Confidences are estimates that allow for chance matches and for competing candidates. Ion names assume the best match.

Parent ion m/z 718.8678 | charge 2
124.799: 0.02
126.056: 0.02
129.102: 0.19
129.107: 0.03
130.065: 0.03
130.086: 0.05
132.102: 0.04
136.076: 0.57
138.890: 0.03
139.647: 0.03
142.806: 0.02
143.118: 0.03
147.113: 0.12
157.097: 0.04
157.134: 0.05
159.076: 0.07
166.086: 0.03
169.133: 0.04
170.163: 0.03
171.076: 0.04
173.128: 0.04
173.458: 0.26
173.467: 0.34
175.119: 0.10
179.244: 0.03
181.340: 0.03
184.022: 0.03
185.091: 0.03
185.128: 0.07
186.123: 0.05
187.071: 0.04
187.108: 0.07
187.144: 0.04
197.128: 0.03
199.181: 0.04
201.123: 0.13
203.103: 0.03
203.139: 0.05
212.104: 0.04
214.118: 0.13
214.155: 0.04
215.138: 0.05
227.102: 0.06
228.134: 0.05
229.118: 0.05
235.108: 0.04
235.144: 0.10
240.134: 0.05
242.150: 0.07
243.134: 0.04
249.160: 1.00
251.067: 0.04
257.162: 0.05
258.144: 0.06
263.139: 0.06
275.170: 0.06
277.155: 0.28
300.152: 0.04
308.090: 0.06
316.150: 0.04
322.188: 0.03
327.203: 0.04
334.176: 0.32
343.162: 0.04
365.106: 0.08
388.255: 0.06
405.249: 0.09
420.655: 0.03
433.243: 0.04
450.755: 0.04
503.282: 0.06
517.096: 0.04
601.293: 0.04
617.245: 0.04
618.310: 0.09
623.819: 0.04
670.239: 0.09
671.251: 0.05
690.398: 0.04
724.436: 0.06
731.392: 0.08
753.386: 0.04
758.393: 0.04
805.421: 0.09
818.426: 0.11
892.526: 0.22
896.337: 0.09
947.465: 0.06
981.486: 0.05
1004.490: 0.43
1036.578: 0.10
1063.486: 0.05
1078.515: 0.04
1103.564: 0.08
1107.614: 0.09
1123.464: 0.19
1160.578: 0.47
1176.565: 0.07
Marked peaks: y1-H2O at 129.102, y1-NH3 at 130.086, Y immonium at 136.076, y1 at 147.113, internal GV at 157.097, internal GE-CO at 159.076, internal SI-CO at 173.128, internal GE at 187.071, internal SI at 201.123, internal GVG at 214.118, internal LQ-CO at 214.155, internal ID at 229.118, internal LQ at 242.150, a2 at 249.160, y2-H2O at 257.162, y2-NH3 at 258.144, y2 at 275.170, b2 at 277.155, internal SID at 316.150, internal IGVG at 327.203, b3 at 334.176, internal GVGE at 343.162, y3 at 388.255, a4 at 405.249, b4 at 433.243, y4 at 503.282, b6-H2O at 601.293, y5 at 618.310, y6 at 731.392, y7 at 818.426, y8 at 947.465, y9 at 1004.490, y10 at 1103.564, y11 at 1160.578
Interpretation: YIGVGESIDDLQK (confident, 99%)
Mods: none | Molecular formula: C63H101N15O23 | Theoretical neutral mass: 1435.7195 Da | Precursor mass error: +1.1 ppm | Explained intensity: 56% | Bond coverage: 11 of 12 | Stretches of unproven order: Y1-I2

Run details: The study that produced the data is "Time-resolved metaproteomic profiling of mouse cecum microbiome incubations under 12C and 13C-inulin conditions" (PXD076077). Digestion protease: trypsin. Mass spectrometer Orbitrap Fusion, fragmentation HCD.